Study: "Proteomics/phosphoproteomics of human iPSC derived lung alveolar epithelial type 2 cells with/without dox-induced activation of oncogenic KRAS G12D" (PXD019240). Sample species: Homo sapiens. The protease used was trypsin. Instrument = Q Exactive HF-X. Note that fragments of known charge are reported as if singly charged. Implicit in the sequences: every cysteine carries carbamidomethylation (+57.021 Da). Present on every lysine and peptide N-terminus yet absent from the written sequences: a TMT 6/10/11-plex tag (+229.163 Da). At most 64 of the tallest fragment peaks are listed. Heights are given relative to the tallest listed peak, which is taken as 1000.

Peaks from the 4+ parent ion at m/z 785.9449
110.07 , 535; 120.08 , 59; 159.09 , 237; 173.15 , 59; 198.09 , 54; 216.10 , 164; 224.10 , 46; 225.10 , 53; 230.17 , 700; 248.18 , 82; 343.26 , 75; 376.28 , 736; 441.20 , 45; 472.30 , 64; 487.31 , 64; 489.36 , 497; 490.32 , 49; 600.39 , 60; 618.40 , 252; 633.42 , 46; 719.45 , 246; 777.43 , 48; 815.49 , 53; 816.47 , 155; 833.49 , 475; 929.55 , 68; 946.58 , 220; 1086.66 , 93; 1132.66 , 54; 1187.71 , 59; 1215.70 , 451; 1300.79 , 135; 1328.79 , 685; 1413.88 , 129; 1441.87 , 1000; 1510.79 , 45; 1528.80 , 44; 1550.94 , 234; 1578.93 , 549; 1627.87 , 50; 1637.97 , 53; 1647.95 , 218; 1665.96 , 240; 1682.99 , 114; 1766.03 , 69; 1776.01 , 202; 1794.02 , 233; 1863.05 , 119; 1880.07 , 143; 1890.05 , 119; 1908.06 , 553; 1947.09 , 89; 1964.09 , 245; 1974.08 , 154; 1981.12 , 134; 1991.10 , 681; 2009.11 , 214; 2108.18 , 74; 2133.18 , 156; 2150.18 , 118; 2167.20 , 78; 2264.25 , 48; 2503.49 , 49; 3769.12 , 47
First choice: LEQEKELLHSQNTWLNTELK (confidence 0.99)
PTMs: only the fixed ones
Calculated monoisotopic mass: 3139.7486 Da
Precursor mass error: +0.6 ppm
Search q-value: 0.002
Species: Homo sapiens
Observed mass: 3139.750 Da
Order not shown by the fragments: Q3-K5
Matched peaks:
110.07 , 535 [imm H]; 120.08 , 59 [?]; 159.09 , 237 [imm W]; 173.15 , 59 [?]; 198.09 , 54 [int(SQ-H2O)]; 216.10 , 164 [int(SQ)]; 224.10 , 46 [?]; 225.10 , 53 [int(HS)]; 230.17 , 700 [tag ion]; 248.18 , 82 [?]; 343.26 , 75 [b1]; 376.28 , 736 [y1]; 441.20 , 45 [?]; 472.30 , 64 [b2]; 487.31 , 64 [int(EK)]; 489.36 , 497 [y2]; 490.32 , 49 [?]; 600.39 , 60 [y3-H2O]; 618.40 , 252 [y3]; 633.42 , 46 [?]; 719.45 , 246 [y4]; 777.43 , 48 [?]; 815.49 , 53 [y5-H2O]; 816.47 , 155 [y5-NH3]; 833.49 , 475 [y5]; 929.55 , 68 [y6-NH3]; 946.58 , 220 [y6]; 1086.66 , 93 [b5]; 1132.66 , 54 [y7]; 1187.71 , 59 [a6]; 1215.70 , 451 [b6]; 1300.79 , 135 [a7]; 1328.79 , 685 [b7]; 1413.88 , 129 [a8]; 1441.87 , 1000 [b8]; 1510.79 , 45 [?]; 1528.80 , 44 [?]; 1550.94 , 234 [a9]; 1578.93 , 549 [b9]; 1627.87 , 50 [?]; 1637.97 , 53 [a10]; 1647.95 , 218 [b10-H2O]; 1665.96 , 240 [b10]; 1682.99 , 114 [?]; 1766.03 , 69 [a11]; 1776.01 , 202 [b11-H2O]; 1794.02 , 233 [b11]; 1863.05 , 119 [?]; 1880.07 , 143 [a12]; 1890.05 , 119 [b12-H2O]; 1908.06 , 553 [b12]; 1947.09 , 89 [?]; 1964.09 , 245 [?]; 1974.08 , 154 [?]; 1981.12 , 134 [a13]; 1991.10 , 681 [b13-H2O]; 2009.11 , 214 [b13]; 2108.18 , 74 [?]; 2133.18 , 156 [?]; 2150.18 , 118 [?]; 2167.20 , 78 [?]; 2264.25 , 48 [?]; 2503.49 , 49 [?]; 3769.12 , 47 [?]